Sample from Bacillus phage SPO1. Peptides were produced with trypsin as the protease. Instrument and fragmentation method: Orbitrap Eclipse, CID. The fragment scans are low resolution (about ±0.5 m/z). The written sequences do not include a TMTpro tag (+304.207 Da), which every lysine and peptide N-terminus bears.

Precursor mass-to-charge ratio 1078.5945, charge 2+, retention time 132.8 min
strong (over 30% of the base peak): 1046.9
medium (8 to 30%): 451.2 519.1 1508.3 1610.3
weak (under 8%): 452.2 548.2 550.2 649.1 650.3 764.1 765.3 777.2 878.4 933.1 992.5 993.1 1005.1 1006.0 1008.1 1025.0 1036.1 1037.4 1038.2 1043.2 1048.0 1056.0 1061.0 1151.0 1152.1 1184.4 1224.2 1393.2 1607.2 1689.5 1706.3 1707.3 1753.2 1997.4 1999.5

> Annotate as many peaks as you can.
y(1) at 451.2 | y(2) at 550.2 | y(3) at 649.1 | y(4) at 764.1 | b(2) at 519.1 | y(1) isotope at 452.2 | y(3) isotope at 650.3

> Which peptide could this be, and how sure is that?
VDQEM(ox)LDQIDVVK - 99%

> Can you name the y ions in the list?
y1, y2, y3 and y4.